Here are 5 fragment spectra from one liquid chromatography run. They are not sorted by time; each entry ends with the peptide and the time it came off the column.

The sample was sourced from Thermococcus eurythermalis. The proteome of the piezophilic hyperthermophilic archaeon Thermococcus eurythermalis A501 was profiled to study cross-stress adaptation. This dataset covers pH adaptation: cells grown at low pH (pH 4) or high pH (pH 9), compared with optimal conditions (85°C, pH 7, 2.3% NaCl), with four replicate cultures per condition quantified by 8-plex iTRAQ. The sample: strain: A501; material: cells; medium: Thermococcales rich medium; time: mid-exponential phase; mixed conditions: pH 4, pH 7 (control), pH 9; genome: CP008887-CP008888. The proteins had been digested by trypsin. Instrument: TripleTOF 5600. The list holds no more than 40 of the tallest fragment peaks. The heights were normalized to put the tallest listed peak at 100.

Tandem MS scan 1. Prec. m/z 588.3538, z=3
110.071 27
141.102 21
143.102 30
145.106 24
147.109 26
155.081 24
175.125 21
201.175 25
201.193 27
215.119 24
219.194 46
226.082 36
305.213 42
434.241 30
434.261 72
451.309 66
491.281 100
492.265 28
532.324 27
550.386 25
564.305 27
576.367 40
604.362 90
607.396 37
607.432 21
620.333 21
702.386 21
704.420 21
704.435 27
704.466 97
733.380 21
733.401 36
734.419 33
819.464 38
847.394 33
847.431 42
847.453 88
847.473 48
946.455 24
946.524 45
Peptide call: (+304.21)-EGLENVLPGVK(+304.21) (confident)
What each peak is:
ion	m/z
internal PG	155.081
whole tag	305.213
b1	434.261
y1	451.309
b2	491.281
y2	550.386
a3	576.367
b3	604.362
y3	607.396
y4	704.466
b4	733.401
a5	819.464
b5	847.453
b6	946.524
Recorded at 32.2 min

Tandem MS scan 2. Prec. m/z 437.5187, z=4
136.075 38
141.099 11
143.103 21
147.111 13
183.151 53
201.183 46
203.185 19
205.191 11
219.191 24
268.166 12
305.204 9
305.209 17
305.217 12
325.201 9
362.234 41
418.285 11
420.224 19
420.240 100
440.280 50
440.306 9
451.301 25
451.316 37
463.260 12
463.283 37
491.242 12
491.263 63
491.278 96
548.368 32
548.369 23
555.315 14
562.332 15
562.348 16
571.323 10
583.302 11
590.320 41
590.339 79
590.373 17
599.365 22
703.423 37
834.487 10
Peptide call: (+304.21)-GEVLPIGGATPK(+304.21) (confident)
What each peak is:
ion	m/z
internal PIG	268.166
whole tag	305.209
y3(2+)	325.201
b1	362.234
y1	451.316
a2	463.283
b2	491.278
y2	548.369
a3	562.348
b3	590.339
b4	703.423
y6	834.487
Recorded at 21.8 min

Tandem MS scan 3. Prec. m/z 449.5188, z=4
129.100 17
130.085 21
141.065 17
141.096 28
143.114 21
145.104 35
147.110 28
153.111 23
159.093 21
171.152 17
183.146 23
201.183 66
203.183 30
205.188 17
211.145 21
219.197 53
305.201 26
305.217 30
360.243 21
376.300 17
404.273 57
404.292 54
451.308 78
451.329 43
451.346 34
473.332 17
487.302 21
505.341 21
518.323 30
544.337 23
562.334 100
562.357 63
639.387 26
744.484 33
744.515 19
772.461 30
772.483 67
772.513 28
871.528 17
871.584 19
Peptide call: (+304.21)-VTGPLVVADGMK(+304.21) (confident)
What each peak is:
ion	m/z
a1	376.300
b1	404.273
y1	451.308
b2-H2O	487.302
b2	505.341
b3-H2O	544.337
b3	562.357
y3	639.387
a5	744.484
b5	772.483
b6	871.528
Recorded at 31.7 min

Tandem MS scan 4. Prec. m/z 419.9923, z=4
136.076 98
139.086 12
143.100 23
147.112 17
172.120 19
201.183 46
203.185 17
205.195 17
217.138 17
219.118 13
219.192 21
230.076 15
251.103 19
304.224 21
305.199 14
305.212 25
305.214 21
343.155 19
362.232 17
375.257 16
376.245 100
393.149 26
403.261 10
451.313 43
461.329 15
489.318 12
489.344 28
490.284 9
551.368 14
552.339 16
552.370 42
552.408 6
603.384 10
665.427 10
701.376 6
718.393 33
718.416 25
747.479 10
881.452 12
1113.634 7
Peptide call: (+304.21)-ALNDYMITK(+304.21) (confident)
What each peak is:
ion	m/z
imm(Y)	136.076
internal ND	230.076
whole tag	305.212
internal LND	343.155
b1	376.245
y1	451.313
a2	461.329
b2	489.344
y2	552.370
b3	603.384
y3	665.427
b4-NH3	701.376
b4	718.393
b5	881.452
Recorded at 28.1 min

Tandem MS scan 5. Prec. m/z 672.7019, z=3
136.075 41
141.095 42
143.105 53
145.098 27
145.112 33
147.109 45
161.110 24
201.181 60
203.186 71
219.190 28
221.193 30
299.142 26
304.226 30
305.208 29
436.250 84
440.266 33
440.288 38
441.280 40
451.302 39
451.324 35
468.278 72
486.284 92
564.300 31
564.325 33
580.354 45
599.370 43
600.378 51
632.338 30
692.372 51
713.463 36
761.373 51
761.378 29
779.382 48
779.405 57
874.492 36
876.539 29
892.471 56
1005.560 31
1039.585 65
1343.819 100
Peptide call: (+304.21)-MQQSLLTAMQEK(+304.21) (confident)
What each peak is:
ion	m/z
whole tag	305.208
b1	436.250
y1	451.324
b2	564.300
y2	580.354
b3	692.372
b4-H2O	761.378
b4	779.405
b5-H2O	874.492
b5	892.471
b6	1005.560
Recorded at 40.0 min